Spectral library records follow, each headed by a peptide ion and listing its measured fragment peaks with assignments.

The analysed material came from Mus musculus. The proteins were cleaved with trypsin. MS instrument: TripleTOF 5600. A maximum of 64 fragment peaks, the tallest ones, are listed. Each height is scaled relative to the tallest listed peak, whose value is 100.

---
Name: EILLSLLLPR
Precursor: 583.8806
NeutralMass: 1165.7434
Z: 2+
data:
  112.082: 5
  120.081: 7
  129.067: 5
  170.119: 8
  175.119: 10  # y1
  183.116: 5
  197.128: 11
  199.179: 16  # internal IL-CO
  201.121: 9  # internal LS
  201.135: 6
  212.138: 7
  215.139: 65  # a2
  225.123: 11  # b2-H2O
  227.175: 10  # internal IL
  229.123: 5
  243.133: 40  # b2
  255.146: 31  # y2-NH3
  272.172: 27  # y2
  288.213: 5
  295.245: 5
  296.196: 23  # internal LLS-H2O
  312.152: 5
  314.206: 28  # internal LLS
  327.148: 4
  332.197: 6
  338.205: 13  # b3-H2O
  356.224: 4  # b3
  368.234: 7  # y3-NH3
  376.196: 4
  381.288: 5
  385.258: 12  # y3
  399.299: 5
  409.280: 14
  425.258: 4
  427.290: 8  # internal ILLS
  462.247: 6
  498.333: 17  # y4
  498.354: 14
  522.403: 2
  538.326: 4  # b5-H2O
  540.374: 3
  565.310: 3
  577.290: 3
  611.421: 27  # y5
  633.397: 3
  653.470: 3
  678.401: 5
  679.362: 2
  698.454: 100  # y6
  698.504: 9
  732.503: 2
  772.506: 2
  791.472: 2
  793.520: 7  # y7-H2O
  811.527: 32
  811.550: 29  # y7
  811.577: 9
  869.361: 4
  890.543: 2
  905.516: 4
  906.534: 7
  924.617: 46  # y8
  924.652: 15
  1047.721: 2
Chance of being right: 99%

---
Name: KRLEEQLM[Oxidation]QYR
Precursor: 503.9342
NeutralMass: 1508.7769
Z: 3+
data:
  120.084: 34
  129.102: 41
  136.076: 52  # imm. Y
  158.095: 21  # y1-NH3
  169.099: 35
  175.118: 56  # y1
  180.098: 19
  182.080: 26
  183.150: 26
  193.098: 26
  201.125: 31
  206.091: 27
  212.104: 19
  215.139: 22
  241.082: 20
  247.111: 31
  251.150: 26
  267.108: 19
  268.173: 37  # b2-NH3
  268.186: 23
  274.123: 19
  285.201: 22  # b2
  292.178: 19
  306.107: 15
  321.167: 34
  338.192: 41
  343.201: 20
  352.208: 15
  379.213: 19
  399.168: 16
  424.191: 15
  427.222: 27
  431.210: 20
  448.222: 27
  449.210: 56  # y3-NH3
  466.245: 35  # y3
  476.245: 20
  481.322: 15
  482.308: 19
  487.241: 15
  499.326: 18
  507.268: 19
  510.308: 35  # b4-NH3
  515.225: 20
  522.257: 19
  527.321: 26  # b4
  532.245: 30
  549.278: 100
  592.302: 19
  611.349: 15
  613.271: 34  # y4
  618.316: 27
  621.331: 16
  626.254: 23
  628.381: 22
  638.367: 15  # b5-H2O
  656.369: 34  # b5
  662.342: 52
  662.386: 15
  673.407: 37
  767.393: 19  # b6-NH3
  784.422: 34  # b6
  824.506: 15
  852.409: 15
Chance of being right: 99%

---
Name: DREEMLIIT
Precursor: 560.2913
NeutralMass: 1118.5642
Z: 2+
data:
  110.073: 42
  120.080: 43
  136.077: 32
  157.103: 27
  175.138: 26
  201.122: 21
  224.165: 21
  233.153: 34  # y2
  255.109: 32  # b2-NH3
  257.162: 23
  272.137: 27  # b2
  274.114: 27
  282.182: 27
  312.164: 21
  332.208: 21
  339.182: 23
  352.195: 24
  353.177: 17
  403.977: 16
  452.254: 23
  501.216: 23
  502.234: 27
  513.185: 39  # b4-NH3
  530.218: 53  # b4
  532.330: 17
  632.375: 17
  633.267: 32  # a5
  661.242: 42
  661.269: 63  # b5
  677.271: 16
  746.332: 74
  746.367: 48
  774.345: 100  # b6
  774.374: 32
  778.345: 19
  802.448: 16
  859.434: 58  # a7
  859.469: 32
  887.418: 58  # b7
  887.471: 43
  907.450: 11
  950.507: 16
  965.519: 11
  971.512: 21
  1000.507: 11  # b8
  1006.462: 11
  1071.538: 12
Chance of being right: 99%

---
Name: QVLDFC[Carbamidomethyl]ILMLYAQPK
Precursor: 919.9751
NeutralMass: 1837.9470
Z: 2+
data:
  110.072: 26
  129.100: 21
  183.110: 26
  200.140: 61  # a2
  205.064: 36
  210.127: 21  # b2-H2O
  228.136: 36  # b2
  244.165: 61  # y2
  254.150: 32
  269.106: 23
  270.145: 23
  272.155: 37
  306.109: 33
  310.202: 28
  314.139: 21
  327.205: 21
  330.169: 28
  354.221: 26
  355.194: 23  # y3-NH3
  357.165: 32
  373.196: 21
  375.238: 36
  386.207: 22
  393.216: 23
  401.180: 30
  419.195: 55
  427.189: 23
  439.213: 36  # b4-NH3
  443.265: 21  # y4
  486.269: 26
  504.288: 23
  514.269: 27
  526.280: 21
  584.297: 28
  601.315: 32
  603.325: 23  # b5
  606.319: 41  # y5
  607.282: 23
  655.309: 26
  688.377: 51
  689.335: 23
  719.395: 23  # y6
  720.359: 30
  762.376: 23
  817.413: 66
  850.449: 34  # y7
  896.425: 23
  923.452: 23
  930.486: 28
  931.490: 41
  963.518: 33  # y8
  1056.516: 26
  1061.502: 39
  1061.539: 78
  1076.612: 22  # y9
  1181.572: 32
  1196.590: 31
  1198.577: 100
  1198.622: 64
  1200.597: 21
  1236.605: 23
  1252.595: 26
  1311.664: 36
  1498.765: 24  # y12
Chance of being right: 99%